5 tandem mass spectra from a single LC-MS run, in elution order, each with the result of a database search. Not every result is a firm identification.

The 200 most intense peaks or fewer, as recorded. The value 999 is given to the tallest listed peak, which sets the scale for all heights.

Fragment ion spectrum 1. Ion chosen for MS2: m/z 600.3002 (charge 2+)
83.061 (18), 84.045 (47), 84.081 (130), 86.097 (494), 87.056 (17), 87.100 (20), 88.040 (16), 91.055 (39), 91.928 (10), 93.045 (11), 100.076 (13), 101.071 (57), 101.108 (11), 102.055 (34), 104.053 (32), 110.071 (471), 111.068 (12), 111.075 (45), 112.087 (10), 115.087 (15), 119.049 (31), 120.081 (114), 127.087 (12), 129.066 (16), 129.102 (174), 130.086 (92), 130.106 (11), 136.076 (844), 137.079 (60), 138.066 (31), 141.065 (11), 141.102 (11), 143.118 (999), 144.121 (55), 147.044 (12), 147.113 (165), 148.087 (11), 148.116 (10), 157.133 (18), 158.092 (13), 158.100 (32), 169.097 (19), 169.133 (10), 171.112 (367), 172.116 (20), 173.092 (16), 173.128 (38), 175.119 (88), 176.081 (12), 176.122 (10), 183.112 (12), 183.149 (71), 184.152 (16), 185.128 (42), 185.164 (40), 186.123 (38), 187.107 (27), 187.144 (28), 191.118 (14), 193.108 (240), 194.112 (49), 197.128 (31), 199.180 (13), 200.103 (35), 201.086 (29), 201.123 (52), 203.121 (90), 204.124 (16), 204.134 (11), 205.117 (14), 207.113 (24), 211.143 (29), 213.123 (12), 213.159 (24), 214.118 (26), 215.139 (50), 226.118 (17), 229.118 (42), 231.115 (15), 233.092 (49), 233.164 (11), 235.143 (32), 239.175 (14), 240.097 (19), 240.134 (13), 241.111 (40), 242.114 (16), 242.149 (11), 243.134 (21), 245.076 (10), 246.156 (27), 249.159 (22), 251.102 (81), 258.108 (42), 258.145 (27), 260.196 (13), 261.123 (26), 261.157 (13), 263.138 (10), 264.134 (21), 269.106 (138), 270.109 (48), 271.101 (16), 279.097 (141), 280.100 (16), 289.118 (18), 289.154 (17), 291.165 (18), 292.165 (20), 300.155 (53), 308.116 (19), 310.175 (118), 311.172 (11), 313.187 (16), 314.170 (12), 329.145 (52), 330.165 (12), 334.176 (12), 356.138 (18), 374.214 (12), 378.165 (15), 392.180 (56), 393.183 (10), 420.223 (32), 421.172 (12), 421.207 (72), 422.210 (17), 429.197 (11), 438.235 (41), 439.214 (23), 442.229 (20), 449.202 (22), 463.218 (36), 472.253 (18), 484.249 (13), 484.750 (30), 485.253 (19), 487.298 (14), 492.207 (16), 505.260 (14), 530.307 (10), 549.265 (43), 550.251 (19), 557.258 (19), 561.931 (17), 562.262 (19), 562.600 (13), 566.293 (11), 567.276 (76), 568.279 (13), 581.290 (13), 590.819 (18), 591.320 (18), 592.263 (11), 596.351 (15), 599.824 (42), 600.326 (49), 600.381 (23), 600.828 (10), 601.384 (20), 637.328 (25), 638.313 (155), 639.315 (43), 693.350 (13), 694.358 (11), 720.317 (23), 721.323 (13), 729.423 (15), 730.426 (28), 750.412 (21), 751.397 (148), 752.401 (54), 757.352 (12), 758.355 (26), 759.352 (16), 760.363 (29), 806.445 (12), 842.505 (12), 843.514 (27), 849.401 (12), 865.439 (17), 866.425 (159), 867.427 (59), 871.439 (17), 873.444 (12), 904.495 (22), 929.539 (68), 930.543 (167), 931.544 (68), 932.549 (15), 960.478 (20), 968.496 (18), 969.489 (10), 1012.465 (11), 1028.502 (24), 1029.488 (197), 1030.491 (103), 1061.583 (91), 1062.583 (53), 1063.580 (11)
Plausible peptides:
1) AVYDLAQ[Deamidated]QYK: fairly confident, 95%
Chemical formula: C55H82N12O18
Precursor mass error: -1.0 ppm
Explained intensity: 58%
Measured neutral mass: 1198.586 Da
Residues whose order the peaks leave open: A1-V2
Fragment matches:
imm Q-NH3: 84.045
imm K-NH3: 84.081
imm L/I: 86.097
imm L/I M+1: 87.100
imm D: 88.040
imm Q: 101.071
imm K: 101.108
y1-H2O: 129.102
y1-NH3: 130.086
y1-H2O M+1: 130.106
imm Y: 136.076
imm Y M+1: 137.079
a2: 143.118
a2 M+1: 144.121
y1: 147.113
y1 M+1: 148.116
int. LA-CO: 157.133
b2: 171.112
b2 M+1: 172.116
int. AQ[Deamidated]-CO: 173.092
int. LA: 185.128
int. AQ[Deamidated]: 201.086
int. DL-CO: 201.123
int. DL: 229.118
int. VY-CO: 235.143
int. YD-CO: 251.102
int. Q[Deamidated]Q: 258.108
int. VY: 263.138
int. YD: 279.097
int. YD M+1: 280.100
y2-H2O: 292.165
int. DLA: 300.155
y2: 310.175
int. LAQ[Deamidated]: 314.170
int. AQ[Deamidated]Q: 329.145
b3: 334.176
int. VYD: 378.165
int. YDL: 392.180
int. YDL M+1: 393.183
y3-H2O: 420.223
int. Q[Deamidated]QY: 421.172
y3-NH3: 421.207
y3-NH3 M+1: 422.210
int. DLAQ[Deamidated]: 429.197
y3: 438.235
int. LAQ[Deamidated]Q: 442.229
b4: 449.202
int. YDLA: 463.218
int. AQ[Deamidated]QY: 492.207
y4-H2O: 549.265
y4-NH3: 550.251
y4: 567.276
y4 M+1: 568.279
y5: 638.313
y5 M+1: 639.315
y6: 751.397
y6 M+1: 752.401
y7-NH3: 849.401
y7: 866.425
y7 M+1: 867.427
y8-NH3: 1012.465
y8: 1029.488
y8 M+1: 1030.491

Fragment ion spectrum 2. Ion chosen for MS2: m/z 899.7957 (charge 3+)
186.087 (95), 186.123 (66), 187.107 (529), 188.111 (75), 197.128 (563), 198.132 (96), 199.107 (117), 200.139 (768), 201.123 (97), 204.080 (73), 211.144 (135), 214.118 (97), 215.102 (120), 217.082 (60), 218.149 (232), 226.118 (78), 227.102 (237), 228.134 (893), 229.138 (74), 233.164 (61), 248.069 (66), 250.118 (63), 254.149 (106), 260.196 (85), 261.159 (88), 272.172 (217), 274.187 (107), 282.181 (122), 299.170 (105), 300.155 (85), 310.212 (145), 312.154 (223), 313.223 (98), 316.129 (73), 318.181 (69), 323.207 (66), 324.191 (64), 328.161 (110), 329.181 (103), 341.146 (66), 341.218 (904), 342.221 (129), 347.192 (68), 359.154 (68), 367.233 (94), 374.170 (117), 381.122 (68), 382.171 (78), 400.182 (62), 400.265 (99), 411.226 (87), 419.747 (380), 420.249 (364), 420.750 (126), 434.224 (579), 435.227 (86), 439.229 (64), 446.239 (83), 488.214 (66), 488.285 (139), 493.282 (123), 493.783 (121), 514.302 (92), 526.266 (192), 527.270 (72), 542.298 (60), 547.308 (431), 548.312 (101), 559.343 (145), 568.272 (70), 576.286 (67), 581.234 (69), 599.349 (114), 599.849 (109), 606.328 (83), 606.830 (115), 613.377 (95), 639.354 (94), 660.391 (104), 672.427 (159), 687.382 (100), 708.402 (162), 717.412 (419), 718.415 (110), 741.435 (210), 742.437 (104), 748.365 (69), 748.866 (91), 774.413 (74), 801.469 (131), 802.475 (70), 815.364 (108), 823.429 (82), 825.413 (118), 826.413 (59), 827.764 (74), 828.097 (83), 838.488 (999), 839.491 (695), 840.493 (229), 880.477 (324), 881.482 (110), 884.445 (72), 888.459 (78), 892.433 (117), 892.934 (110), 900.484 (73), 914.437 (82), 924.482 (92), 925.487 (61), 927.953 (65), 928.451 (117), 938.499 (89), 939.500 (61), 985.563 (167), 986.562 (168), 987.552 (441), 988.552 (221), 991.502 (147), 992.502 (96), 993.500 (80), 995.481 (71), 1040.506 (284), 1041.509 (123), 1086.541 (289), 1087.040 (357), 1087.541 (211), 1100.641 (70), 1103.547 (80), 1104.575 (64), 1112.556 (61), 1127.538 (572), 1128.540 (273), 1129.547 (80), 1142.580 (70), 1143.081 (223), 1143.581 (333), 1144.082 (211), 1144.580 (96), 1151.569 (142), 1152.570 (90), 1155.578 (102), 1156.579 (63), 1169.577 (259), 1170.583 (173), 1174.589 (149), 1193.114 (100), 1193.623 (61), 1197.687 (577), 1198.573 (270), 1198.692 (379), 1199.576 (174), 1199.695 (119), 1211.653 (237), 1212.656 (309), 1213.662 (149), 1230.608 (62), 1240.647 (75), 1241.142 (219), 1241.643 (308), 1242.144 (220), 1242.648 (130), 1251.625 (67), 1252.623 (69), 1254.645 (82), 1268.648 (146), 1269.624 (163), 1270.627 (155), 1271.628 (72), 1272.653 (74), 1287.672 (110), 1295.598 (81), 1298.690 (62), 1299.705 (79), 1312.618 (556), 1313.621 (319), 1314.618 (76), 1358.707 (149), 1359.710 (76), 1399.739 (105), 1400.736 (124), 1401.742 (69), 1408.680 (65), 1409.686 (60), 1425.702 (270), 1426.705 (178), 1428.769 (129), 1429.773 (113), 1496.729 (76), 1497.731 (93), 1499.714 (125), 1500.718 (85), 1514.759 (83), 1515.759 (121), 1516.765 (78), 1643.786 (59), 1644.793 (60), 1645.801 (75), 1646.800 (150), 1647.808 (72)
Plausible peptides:
1) DVPVIGFLAHMDTSPEFPGANVKPR selected as M+3: confident, 99%
Chemical formula: C122H188N32O35S
Explained intensity: 28%
Measured neutral mass: 2696.365 Da (M+3 peak)
Residues whose order the peaks leave open: D1-V2, I5-H10, P15-E16, G19-A20, N21-V22, P24-R25
Fragment matches:
a2: 187.107
a2 M+1: 188.111
b2: 215.102
y2: 272.172
b3: 312.154
y3: 400.265
b4: 411.226
y8++: 419.747
y8++ M+1: 420.249
y8++ M+2: 420.750
y9++: 493.282
y9++ M+1: 493.783
y11++: 606.328
y11++ M+1: 606.830
y5: 613.377
y7: 741.435
y7 M+1: 742.437
y8: 838.488
y8 M+1: 839.491
y8 M+2: 840.493
y9: 985.563
y9 M+1: 986.562
y21++: 1142.580
y21++ M+1: 1143.081
y21++ M+2: 1143.581
y21++ M+3: 1144.082
y11: 1211.653
y11 M+1: 1212.656
y11 M+2: 1213.662
y23++: 1240.647
y23++ M+1: 1241.142
y23++ M+2: 1241.643
y23++ M+3: 1242.144
b24-H2O++: 1251.625
y12: 1298.690
y12 M+1: 1299.705
y13: 1399.739
y13 M+1: 1400.736
y13 M+2: 1401.742
y14-NH3: 1497.731
y14: 1514.759
y14 M+1: 1515.759
y14 M+2: 1516.765
y15: 1645.801
y15 M+1: 1646.800
y15 M+2: 1647.808

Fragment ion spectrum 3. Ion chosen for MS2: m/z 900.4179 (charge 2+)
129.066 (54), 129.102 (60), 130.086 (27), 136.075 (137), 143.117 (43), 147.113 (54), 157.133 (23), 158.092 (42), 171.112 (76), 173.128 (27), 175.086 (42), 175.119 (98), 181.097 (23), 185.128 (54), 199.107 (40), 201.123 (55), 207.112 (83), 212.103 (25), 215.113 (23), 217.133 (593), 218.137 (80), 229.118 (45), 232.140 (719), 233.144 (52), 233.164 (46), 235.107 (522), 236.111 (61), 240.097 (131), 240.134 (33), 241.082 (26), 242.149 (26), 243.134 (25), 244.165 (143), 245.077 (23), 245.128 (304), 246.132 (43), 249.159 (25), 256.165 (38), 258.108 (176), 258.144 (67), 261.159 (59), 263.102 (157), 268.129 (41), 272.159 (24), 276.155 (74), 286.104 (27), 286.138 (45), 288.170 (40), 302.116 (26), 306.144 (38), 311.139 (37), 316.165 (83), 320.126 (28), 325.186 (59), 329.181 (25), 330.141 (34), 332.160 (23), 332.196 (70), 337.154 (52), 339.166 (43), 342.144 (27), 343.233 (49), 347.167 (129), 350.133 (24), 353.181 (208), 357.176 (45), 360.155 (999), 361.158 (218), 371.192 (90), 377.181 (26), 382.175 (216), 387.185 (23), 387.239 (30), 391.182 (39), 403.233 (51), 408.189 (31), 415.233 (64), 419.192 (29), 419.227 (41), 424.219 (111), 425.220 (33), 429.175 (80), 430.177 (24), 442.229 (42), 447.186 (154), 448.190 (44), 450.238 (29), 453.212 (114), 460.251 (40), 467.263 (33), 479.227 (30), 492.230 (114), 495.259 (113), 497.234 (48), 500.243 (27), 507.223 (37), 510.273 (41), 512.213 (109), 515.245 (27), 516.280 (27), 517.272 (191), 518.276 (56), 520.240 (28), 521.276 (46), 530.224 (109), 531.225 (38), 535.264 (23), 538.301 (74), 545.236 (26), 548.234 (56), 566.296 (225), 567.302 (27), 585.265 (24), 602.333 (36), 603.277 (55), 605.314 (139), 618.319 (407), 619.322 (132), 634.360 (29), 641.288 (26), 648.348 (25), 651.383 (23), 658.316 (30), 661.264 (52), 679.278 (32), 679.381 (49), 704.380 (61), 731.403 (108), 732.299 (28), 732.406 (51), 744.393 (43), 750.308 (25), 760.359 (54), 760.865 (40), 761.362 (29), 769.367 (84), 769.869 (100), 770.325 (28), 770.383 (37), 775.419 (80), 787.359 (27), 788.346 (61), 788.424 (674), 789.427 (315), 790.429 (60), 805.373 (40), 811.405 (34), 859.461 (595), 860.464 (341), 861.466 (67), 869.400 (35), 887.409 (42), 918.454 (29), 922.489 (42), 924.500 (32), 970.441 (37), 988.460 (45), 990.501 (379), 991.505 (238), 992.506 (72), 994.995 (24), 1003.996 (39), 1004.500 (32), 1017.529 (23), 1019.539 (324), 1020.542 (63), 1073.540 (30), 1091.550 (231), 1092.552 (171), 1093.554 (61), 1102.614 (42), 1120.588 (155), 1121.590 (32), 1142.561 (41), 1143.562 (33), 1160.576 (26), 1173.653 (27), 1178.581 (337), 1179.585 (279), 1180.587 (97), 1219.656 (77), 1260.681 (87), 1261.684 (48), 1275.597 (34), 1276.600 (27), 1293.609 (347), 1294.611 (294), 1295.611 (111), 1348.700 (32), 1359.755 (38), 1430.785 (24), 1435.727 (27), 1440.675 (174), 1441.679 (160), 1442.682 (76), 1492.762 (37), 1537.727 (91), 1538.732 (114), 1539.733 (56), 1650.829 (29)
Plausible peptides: no peptide assigned
Measured neutral mass: 1798.821 Da

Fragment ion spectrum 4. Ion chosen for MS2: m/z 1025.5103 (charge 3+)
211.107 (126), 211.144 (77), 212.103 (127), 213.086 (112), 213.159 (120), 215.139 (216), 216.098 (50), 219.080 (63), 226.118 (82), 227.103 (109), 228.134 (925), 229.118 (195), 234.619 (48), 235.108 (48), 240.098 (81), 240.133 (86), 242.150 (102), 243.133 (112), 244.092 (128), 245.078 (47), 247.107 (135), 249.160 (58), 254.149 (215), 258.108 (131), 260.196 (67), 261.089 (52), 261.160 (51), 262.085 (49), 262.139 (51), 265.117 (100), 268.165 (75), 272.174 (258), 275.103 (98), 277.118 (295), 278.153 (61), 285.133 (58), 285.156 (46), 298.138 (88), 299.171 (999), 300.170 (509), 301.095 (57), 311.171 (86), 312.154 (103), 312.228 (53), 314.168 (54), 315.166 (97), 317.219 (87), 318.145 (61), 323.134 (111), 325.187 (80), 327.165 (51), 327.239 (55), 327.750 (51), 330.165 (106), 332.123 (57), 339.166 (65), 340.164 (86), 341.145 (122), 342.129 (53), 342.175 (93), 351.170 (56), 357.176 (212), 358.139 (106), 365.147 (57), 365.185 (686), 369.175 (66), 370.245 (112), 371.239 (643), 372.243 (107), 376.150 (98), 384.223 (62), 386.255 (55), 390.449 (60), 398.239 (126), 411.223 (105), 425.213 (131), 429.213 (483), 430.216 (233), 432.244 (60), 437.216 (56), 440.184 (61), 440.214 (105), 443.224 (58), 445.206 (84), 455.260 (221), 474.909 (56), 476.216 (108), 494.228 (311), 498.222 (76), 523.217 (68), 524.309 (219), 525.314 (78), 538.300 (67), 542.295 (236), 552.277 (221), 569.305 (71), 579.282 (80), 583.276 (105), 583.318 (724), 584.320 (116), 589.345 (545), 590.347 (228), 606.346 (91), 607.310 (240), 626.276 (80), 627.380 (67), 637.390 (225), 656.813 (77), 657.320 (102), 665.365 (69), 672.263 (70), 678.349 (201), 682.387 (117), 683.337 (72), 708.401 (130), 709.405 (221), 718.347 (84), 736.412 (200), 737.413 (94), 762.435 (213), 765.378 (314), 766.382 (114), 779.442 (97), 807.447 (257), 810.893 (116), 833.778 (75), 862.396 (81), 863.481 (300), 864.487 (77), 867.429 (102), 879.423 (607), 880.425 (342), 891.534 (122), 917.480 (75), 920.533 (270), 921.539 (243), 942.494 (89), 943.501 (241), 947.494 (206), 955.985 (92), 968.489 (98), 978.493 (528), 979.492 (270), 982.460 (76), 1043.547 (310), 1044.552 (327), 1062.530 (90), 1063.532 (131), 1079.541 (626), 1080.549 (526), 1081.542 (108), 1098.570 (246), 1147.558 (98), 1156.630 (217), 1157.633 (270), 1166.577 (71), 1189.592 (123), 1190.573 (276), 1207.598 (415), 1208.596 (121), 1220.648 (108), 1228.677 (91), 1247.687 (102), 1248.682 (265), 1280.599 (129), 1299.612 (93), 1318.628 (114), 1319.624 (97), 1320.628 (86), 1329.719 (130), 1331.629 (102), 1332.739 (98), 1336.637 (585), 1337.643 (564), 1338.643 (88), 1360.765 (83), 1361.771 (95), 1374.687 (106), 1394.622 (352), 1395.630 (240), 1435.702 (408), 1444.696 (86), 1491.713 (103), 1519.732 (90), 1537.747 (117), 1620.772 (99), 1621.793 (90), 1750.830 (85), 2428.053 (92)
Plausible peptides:
1) VQAVGNIDSTLFEYTVEQTVNSALESMK selected as M+1: confident, 99%
Chemical formula: C133H213N33O48S
Explained intensity: 46%
Measured neutral mass: 3073.509 Da (M+1 peak)
Residues whose order the peaks leave open: V1-Q2, D8-L11, F12-E13, M27-K28
Fragment matches:
b2-NH3: 211.107
int. TL: 215.139
int. SM: 219.080
b2: 228.134
int. ID: 229.118
int. EQ-H2O: 240.098
int. LE: 243.133
int. YT-H2O: 247.107
int. EQ: 258.108
int. LF: 261.160
int. YT: 265.117
int. FE: 277.118
y2: 278.153
int. GNI: 285.156
b3: 299.171
int. TVE-H2O: 312.154
int. ALE: 314.168
int. TVN: 315.166
int. TVE: 330.165
int. VEQ-H2O: 339.166
int. AVGN: 342.175
int. VEQ: 357.176
y3: 365.185
a4: 370.245
int. VGNI: 384.223
b4: 398.239
int. FEY: 440.184
y8++: 440.214
int. QTVN: 443.224
b5: 455.260
y4-H2O: 476.216
y4: 494.228
b6-NH3: 552.277
b6: 569.305
y5: 607.310
b7-NH3: 665.365
y6: 678.349
b7: 682.387
y7: 765.378
y7 M+1: 766.382
y8-NH3: 862.396
y8: 879.423
y8 M+1: 880.425
y9: 978.493
y9 M+1: 979.492
y10: 1079.541
y10 M+1: 1080.549
y10 M+2: 1081.542
b11: 1098.570
y11-H2O: 1189.592
y11-NH3: 1190.573
y11: 1207.598
y11 M+1: 1208.596
y12-H2O: 1318.628
y12-H2O M+1: 1319.624
y12-H2O M+2: 1320.628
y12: 1336.637
y12 M+1: 1337.643
y12 M+2: 1338.643
b13: 1374.687
y13: 1435.702
b14-H2O: 1519.732
b14: 1537.747
b15-H2O: 1620.772

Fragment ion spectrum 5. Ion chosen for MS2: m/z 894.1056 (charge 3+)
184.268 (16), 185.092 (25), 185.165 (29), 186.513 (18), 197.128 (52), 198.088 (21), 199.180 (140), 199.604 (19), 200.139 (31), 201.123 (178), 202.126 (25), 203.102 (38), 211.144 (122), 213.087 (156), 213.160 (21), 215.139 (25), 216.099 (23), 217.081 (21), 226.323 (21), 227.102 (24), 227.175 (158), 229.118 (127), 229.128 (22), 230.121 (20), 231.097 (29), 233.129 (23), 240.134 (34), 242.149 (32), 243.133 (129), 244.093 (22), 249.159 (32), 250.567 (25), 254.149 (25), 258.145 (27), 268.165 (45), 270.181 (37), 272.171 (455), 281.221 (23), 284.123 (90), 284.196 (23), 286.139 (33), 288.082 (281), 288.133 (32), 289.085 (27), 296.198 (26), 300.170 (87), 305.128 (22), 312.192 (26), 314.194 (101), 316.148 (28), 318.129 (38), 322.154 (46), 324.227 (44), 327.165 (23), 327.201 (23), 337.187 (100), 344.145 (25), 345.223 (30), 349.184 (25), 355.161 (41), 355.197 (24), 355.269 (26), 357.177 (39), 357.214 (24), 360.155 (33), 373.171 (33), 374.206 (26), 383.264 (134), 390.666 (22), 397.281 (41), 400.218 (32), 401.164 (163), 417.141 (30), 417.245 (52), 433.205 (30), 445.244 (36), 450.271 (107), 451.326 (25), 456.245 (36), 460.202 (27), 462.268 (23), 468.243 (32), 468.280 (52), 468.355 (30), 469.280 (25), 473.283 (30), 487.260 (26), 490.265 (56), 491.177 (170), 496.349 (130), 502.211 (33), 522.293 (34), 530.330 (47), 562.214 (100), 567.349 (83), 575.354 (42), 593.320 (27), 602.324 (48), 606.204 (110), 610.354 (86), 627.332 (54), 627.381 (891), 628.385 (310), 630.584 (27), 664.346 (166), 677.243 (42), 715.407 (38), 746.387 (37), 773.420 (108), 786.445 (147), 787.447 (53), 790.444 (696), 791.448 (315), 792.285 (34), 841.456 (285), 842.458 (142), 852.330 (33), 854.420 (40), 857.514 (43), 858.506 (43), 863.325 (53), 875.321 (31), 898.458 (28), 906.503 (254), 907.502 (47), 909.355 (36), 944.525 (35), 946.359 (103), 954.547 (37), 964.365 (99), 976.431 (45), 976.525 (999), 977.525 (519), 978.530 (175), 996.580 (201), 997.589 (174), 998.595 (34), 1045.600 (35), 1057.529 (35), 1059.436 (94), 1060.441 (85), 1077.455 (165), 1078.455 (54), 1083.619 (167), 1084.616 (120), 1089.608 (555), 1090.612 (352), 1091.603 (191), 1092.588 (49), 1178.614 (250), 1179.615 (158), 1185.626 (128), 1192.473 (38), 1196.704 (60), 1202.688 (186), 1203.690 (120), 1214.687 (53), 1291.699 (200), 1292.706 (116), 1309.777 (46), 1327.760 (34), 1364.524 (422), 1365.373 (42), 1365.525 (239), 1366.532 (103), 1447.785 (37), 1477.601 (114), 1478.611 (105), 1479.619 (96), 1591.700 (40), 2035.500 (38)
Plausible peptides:
1) APDYDDWTLN[Deamidated]GDIILWYPLLER selected as M+1: fairly confident, 90%
Chemical formula: C126H179N27O38
Explained intensity: 59%
Measured neutral mass: 2679.295 Da (M+1 peak)
Residues whose order the peaks leave open: A1-D3, Y4-D5, G11-D12, L20-R22
Fragment matches:
int. PD-CO: 185.092
int. TL-H2O: 197.128
int. II-CO: 199.180
int. LN[Deamidated]-CO: 201.123
int. LN[Deamidated]-CO M+1: 202.126
int. PL: 211.144
int. PD: 213.087
int. TL: 215.139
int. II: 227.175
int. LN[Deamidated]: 229.118
int. LN[Deamidated] M+1: 230.121
int. LE: 243.133
b3: 284.123
int. LN[Deamidated]G: 286.139
int. N[Deamidated]GD: 288.082
int. WT: 288.133
int. N[Deamidated]GD M+1: 289.085
int. LW: 300.170
y5++: 314.194
int. PLL: 324.227
int. YPL: 374.206
y3-NH3: 400.218
int. LN[Deamidated]GD: 401.164
int. DDW: 417.141
y3: 417.245
int. PDYD: 491.177
y4: 530.330
b5: 562.214
int. PDYDD: 606.204
y5-NH3: 610.354
y5: 627.381
y5 M+1: 628.385
b6: 677.243
y6-NH3: 773.420
y6: 790.444
y6 M+1: 791.448
int. PDYDDW: 792.285
b7: 863.325
b8-H2O: 946.359
b8: 964.365
y7: 976.525
y7 M+1: 977.525
y7 M+2: 978.530
b9-H2O: 1059.436
b9-H2O M+1: 1060.441
b9: 1077.455
b9 M+1: 1078.455
y8: 1089.608
y8 M+1: 1090.612
b10: 1192.473
y9: 1202.688
y9 M+1: 1203.690
b12: 1364.524
b12 M+1: 1365.525
b12 M+2: 1366.532
b13: 1477.601
b13 M+1: 1478.611
b13 M+2: 1479.619

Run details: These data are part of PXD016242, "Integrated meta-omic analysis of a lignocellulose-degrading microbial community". Cells separated from substrate by centrifugation, bead-beating lysis, SDS-PAGE with each lane cut into 16 slices, in-gel trypsin digestion, C18 desalting; nanoLC-MS/MS on Q Exactive, 90 min gradient, data-dependent top-10, label-free quantification. The sample: organism: SEM1b microbial consortium (Ruminiclostridium thermocellum, Coprothermobacter proteolyticus, Methanothermobacter thermautotrophicus and others); material: cells from culture; medium: spruce cellulose medium; time: 18 h. Protein digestion was performed with trypsin. Fragmentation was carried out by HCD, with Q Exactive as the instrument.